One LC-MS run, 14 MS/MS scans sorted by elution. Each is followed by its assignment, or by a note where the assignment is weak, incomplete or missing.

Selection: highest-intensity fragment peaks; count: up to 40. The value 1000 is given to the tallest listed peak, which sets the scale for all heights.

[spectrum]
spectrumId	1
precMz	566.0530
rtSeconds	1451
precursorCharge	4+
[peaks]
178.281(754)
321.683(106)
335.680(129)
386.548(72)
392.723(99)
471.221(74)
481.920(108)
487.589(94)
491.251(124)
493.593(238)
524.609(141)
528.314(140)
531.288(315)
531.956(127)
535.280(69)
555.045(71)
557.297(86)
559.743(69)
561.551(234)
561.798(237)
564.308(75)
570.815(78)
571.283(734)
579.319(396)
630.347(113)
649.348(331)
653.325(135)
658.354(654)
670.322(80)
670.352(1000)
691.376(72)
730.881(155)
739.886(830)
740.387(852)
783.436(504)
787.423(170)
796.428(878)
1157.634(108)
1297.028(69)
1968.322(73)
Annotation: b7^2 at 335.680; y10^3 at 386.548; y13^3 at 493.593; y14^3 at 531.288; prec-18^4 at 561.551; prec-17^4 at 561.798; y15^3 at 564.308; b6 at 571.283; y10^2 at 579.319; y12-18^2 at 649.348; b7-17 at 653.325; y12^2 at 658.354; b7 at 670.352; y13-18^2 at 730.881; y13^2 at 739.886; y13^2 iso1 at 740.387; b8 at 783.436; y14-18^2 at 787.423; y14^2 at 796.428; y10 at 1157.634
First choice: KAAENGVLYGTPTKHEVTFAK (0.90)

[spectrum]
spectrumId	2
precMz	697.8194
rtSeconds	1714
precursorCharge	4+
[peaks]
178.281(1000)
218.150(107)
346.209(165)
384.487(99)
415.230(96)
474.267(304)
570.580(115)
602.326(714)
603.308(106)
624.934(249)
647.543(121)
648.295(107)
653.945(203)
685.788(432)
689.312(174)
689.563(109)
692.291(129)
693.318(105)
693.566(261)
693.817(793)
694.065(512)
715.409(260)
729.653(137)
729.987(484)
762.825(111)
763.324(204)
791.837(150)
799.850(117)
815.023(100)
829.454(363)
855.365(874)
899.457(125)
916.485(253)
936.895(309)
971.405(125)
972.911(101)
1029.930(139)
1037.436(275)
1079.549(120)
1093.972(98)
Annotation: y2 at 218.150; y3 at 346.209; y7^2 at 415.230; y4 at 474.267; b15^3 at 570.580; y5 at 602.326; b16^3 at 624.934; b17^3 at 653.945; b11^2 at 685.788; prec-18^4 at 693.318; prec-17^4 at 693.566; prec-17^4 iso1 at 693.817; prec-17^4 iso2 at 694.065; y6 at 715.409; b19^3 at 729.653; b13^2 at 762.825; b13^2 iso1 at 763.324; b21^3 at 815.023; y7 at 829.454; b15^2 at 855.365; y8-17 at 899.457; y8 at 916.485; b16^2 at 936.895; b17-18^2 at 971.405; b18^2 at 1037.436; y9 at 1079.549; b19^2 at 1093.972
First choice: SPHTEIYEHEM[Oxidation]PGGQYSNLQQQAK (0.90)

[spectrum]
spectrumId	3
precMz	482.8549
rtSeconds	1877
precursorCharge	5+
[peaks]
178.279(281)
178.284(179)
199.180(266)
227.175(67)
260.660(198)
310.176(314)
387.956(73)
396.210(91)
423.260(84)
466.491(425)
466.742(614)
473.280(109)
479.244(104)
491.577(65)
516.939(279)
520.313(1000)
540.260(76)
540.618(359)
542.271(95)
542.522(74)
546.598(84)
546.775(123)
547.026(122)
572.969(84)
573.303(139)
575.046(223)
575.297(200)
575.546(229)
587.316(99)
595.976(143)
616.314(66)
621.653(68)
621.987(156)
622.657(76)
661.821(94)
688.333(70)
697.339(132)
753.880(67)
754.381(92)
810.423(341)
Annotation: a2 at 199.180; b2 at 227.175; y4^2 at 260.660; y2 at 310.176; y6^2 at 396.210; y3 at 423.260; b13^3 at 516.939; y4 at 520.313; b14^3 at 540.618; b15^3 at 572.969; b15^3 iso1 at 573.303; b14^2 at 810.423
First choice: LIELKEESPHRTDAPC[+71.0371]PIYK (0.90)

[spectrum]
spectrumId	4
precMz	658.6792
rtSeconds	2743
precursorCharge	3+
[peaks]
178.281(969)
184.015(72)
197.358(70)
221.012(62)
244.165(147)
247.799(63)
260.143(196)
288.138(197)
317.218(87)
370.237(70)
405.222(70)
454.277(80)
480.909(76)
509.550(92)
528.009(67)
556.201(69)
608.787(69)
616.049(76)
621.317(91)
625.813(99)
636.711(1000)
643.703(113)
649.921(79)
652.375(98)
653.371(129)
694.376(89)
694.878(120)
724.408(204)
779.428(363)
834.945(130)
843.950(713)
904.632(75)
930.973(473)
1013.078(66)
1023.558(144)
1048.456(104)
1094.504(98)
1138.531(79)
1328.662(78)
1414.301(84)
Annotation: a2 at 260.143; b2 at 288.138; y3 at 317.218; y4 at 454.277; b11^2 at 625.813; y6 at 653.371; y13^2 at 694.376; y13^2 iso1 at 694.878; y7 at 724.408; y15^2 at 779.428; y16-18^2 at 834.945; y16^2 at 843.950; y17^2 at 930.973; y10 at 1023.558
First choice: LC[+71.0371]EGLNHLGEIAAQHGLK (0.90)

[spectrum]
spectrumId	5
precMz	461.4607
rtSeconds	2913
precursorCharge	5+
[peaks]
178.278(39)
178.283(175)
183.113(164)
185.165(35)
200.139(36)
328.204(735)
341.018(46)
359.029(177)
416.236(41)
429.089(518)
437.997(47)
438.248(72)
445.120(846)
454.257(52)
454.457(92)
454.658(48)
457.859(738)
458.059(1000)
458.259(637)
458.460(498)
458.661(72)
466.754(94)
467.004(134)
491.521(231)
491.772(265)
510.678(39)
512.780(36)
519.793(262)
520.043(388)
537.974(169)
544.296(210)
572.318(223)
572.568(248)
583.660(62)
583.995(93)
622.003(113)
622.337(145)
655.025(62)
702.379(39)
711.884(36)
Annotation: a2 at 200.139; y5^2 at 328.204; prec-18^5 at 457.859; prec-17^5 at 458.059; prec-17^5 iso1 at 458.259; prec-17^5 iso2 at 458.460; prec-17^5 iso3 at 458.661; y9-17^2 at 512.780; y14^3 at 537.974; y15^3 at 583.660; y15^3 iso1 at 583.995; y16^3 at 622.003; y16^3 iso1 at 622.337; y17^3 at 655.025; b13-17^2 at 702.379
First choice: QVLVDHGFRLPSALDNRPLR (0.90)

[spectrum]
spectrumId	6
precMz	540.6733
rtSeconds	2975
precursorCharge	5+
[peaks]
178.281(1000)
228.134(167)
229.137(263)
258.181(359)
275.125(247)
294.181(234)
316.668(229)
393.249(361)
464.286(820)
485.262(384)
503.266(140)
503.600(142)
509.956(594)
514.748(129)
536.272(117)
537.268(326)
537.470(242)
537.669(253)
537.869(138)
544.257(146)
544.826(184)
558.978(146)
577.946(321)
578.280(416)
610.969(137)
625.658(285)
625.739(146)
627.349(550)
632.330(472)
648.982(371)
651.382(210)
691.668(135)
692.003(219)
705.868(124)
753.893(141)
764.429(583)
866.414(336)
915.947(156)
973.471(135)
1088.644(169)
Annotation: b2 at 228.134; y2 at 294.181; y3 at 393.249; y4 at 464.286; y13^3 at 537.268; b14^3 at 577.946; b14^3 iso1 at 578.280; b15^3 at 610.969; y5 at 627.349; b16^3 at 648.982; b17^3 at 691.668; b17^3 iso1 at 692.003; b14^2 at 866.414; b15^2 at 915.947
First choice: LNTYHPNIHFHEVEVNQYAVFK (0.90)

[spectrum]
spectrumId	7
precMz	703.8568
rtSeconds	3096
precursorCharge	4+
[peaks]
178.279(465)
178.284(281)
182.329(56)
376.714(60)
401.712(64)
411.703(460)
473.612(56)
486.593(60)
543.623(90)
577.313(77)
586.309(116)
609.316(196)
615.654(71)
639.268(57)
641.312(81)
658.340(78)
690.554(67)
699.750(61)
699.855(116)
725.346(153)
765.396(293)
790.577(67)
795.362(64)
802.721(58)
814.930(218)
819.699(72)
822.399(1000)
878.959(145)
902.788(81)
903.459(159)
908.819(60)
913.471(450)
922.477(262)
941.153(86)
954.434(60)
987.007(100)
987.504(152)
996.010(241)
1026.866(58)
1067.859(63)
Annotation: y8^2 at 411.703; b15^3 at 543.623; b16^3 at 586.309; y7 at 725.346; b14^2 at 765.396; b15^2 at 814.930; y8 at 822.399; b16^2 at 878.959; b17-18^2 at 913.471; b17^2 at 922.477; b18-18^2 at 987.007; b18-17^2 at 987.504; b18^2 at 996.010
First choice: KWGHEAIALTDHAVVQSFPDAYSAAK (0.60)

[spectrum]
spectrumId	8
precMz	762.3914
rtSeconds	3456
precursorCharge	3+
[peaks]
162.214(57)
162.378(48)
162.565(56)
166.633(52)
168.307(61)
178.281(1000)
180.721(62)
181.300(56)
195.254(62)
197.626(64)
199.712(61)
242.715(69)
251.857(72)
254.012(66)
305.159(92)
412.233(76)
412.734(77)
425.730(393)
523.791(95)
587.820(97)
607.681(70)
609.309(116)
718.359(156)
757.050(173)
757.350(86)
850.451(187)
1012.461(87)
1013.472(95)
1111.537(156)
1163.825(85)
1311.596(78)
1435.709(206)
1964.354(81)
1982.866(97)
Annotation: b5^2 at 305.159; b7^2 at 425.730; b9^2 at 523.791; b10^2 at 587.820; b5 at 609.309; y12^2 at 718.359; b7 at 850.451; y8 at 1012.461; y8 iso1 at 1013.472; y9 at 1111.537; y12 at 1435.709
First choice: RSLDHLQPVQVYELEEAMK (0.90)

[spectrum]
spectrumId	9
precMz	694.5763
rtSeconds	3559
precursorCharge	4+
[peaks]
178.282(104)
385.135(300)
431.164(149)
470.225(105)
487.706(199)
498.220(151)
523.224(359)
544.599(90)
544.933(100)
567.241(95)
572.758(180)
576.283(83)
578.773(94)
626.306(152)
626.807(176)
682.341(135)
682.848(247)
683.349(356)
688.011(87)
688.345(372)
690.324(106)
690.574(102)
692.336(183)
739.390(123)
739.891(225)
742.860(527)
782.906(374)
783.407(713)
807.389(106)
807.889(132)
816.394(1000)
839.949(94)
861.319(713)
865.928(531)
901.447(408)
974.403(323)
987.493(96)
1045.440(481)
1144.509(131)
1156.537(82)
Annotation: b7^2 at 431.164; b8^2 at 487.706; b9^2 at 523.224; y13^3 at 544.599; y13^3 iso1 at 544.933; b10^2 at 572.758; y9^2 at 578.773; y10-18^2 at 626.306; y10-17^2 at 626.807; prec-17^4 at 690.324; prec-17^4 iso1 at 690.574; y11^2 at 692.336; y12^2 at 742.860; y13-18^2 at 807.389; y13-18^2 iso1 at 807.889; y13^2 at 816.394; b7 at 861.319; y14^2 at 865.928; y15^2 at 901.447; b8 at 974.403; b9 at 1045.440; b10 at 1144.509; y9 at 1156.537
First choice: VHGC[+71.0371]DYDIAVFTNLTQDHLDYHK (0.90)

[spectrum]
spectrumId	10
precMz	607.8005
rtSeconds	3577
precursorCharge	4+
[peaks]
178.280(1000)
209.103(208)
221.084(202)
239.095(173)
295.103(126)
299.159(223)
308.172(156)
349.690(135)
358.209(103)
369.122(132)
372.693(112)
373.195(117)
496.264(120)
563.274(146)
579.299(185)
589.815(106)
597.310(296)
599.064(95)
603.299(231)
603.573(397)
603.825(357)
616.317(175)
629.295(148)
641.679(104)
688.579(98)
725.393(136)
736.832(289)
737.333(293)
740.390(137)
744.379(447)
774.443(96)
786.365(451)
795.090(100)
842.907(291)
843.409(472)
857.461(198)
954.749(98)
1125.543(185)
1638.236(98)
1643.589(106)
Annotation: b6^2 at 299.159; b7^2 at 372.693; b5 at 496.264; y9^2 at 563.274; b6-18 at 579.299; b6 at 597.310; prec-18^4 at 603.299; y12^2 at 736.832; y12^2 iso1 at 737.333; b7 at 744.379; y13^2 at 786.365; y14^2 at 842.907; y14^2 iso1 at 843.409; b8 at 857.461; y9 at 1125.543
First choice: RGAPNTFIVTDMPFM[Oxidation]SYHLSK (0.90)

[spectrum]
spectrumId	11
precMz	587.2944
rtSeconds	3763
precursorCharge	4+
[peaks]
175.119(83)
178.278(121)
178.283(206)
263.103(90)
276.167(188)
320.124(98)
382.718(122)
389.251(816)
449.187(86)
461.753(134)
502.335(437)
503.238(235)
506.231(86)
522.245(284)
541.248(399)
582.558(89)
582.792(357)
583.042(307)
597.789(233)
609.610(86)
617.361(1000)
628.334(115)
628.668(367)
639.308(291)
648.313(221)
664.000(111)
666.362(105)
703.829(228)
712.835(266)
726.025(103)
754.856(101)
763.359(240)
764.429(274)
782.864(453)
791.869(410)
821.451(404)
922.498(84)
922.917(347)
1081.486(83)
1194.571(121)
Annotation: y1 at 175.119; int(FD) at 263.103; y2 at 276.167; int(GFD) at 320.124; y6^2 at 382.718; y3 at 389.251; b7^2 at 449.187; y8^2 at 461.753; y4 at 502.335; b9^2 at 541.248; prec-18^4 at 582.792; prec-17^4 at 583.042; b10^2 at 597.789; y5 at 617.361; b11-18^2 at 639.308; b11^2 at 648.313; b12-18^2 at 703.829; b12^2 at 712.835; b13^2 at 763.359; y6 at 764.429; b14-18^2 at 782.864; b14^2 at 791.869; y7 at 821.451; y8 at 922.498; b16^2 at 922.917; b9 at 1081.486; b10 at 1194.571
First choice: C[+71.0371]AHFEHTIAITETGFDILTR (0.90)

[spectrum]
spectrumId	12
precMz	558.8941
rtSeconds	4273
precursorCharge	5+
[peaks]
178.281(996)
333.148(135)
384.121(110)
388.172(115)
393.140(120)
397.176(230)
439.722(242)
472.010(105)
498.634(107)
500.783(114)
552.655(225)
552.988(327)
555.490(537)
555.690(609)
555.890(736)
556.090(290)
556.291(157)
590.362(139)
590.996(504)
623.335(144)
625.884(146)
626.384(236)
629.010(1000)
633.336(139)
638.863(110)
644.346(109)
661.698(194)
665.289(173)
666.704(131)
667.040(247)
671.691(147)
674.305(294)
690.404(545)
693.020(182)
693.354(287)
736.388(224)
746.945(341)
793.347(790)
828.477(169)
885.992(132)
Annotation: b5^2 at 333.148; b6-18^2 at 388.172; int(NDY) at 393.140; b6^2 at 397.176; y14^3 at 552.655; y14^3 iso1 at 552.988; prec-17^5 at 555.490; prec-17^5 iso1 at 555.690; prec-17^5 iso2 at 555.890; prec-17^5 iso3 at 556.090; y10^2 at 590.362; y15^3 at 590.996; y11^2 at 625.884; y16^3 at 629.010; b5 at 665.289; y17^3 at 666.704; y17^3 iso1 at 667.040; y12^2 at 690.404; y13^2 at 746.945; b6 at 793.347; y14^2 at 828.477; y15^2 at 885.992
First choice: TDRYEQINDYIEALLKPRPDNVK (0.90)

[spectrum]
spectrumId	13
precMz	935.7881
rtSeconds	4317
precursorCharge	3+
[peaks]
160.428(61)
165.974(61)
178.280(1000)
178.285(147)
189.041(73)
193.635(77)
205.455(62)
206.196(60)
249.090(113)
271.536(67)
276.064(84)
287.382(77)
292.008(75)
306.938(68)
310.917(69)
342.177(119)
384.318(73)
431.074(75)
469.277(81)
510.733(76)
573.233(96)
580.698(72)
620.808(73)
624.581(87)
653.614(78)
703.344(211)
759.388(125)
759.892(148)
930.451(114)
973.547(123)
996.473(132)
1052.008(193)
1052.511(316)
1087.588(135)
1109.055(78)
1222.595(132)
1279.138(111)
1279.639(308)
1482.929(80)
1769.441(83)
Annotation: b2 at 249.090; int(LNN) at 342.177; b5-17 at 573.233; b6 at 703.344; y13^2 at 759.388; y13^2 iso1 at 759.892; y8 at 973.547; y18^2 at 1052.008; y18^2 iso1 at 1052.511; y9 at 1087.588; y21^2 at 1222.595; y22^2 at 1279.138; y22^2 iso1 at 1279.639
First choice: TM[Oxidation]LNNIIENNDGPFENSTIQHIFK (0.90)

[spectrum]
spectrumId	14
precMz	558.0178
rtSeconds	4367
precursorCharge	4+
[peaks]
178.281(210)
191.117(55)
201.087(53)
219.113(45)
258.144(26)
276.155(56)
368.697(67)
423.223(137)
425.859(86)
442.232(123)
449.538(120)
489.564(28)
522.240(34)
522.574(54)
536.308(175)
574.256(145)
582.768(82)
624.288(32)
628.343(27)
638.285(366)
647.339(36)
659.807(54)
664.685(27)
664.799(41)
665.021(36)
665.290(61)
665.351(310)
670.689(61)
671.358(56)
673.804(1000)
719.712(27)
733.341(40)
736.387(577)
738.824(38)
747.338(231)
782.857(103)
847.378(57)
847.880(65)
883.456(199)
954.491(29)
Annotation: int(AF-28) at 191.117; int(AE) at 201.087; int(AF) at 219.113; y2-18 at 258.144; y2 at 276.155; y6^2 at 368.697; y3 at 423.223; b10^3 at 425.859; y7^2 at 442.232; b11^3 at 449.538; b13^3 at 522.240; b13^3 iso1 at 522.574; y4 at 536.308; b9^2 at 574.256; b10^2 at 638.285; y5-18 at 647.339; b11-18^2 at 664.799; b11-17^2 at 665.290; y5 at 665.351; b11^2 at 673.804; y6 at 736.387; b12-17^2 at 738.824; b12^2 at 747.338; b13^2 at 782.857; b14^2 at 847.378; b14^2 iso1 at 847.880; y7 at 883.456; y8 at 954.491
First choice: NKDEM[Oxidation]ERVEQAFAEIFEK (0.90)

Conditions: The analysed material came from Bacillus subtilis subsp. subtilis str. 168. Conditions of this sample: strain: 168; material: cells, soluble proteome; treatment: in-cell crosslinking with DSSO; extract: crosslinked peptides enriched by cation exchange and size exclusion chromatography. The protein sample was treated with trypsin for digestion. Analysis was carried out on Orbitrap Fusion Lumos.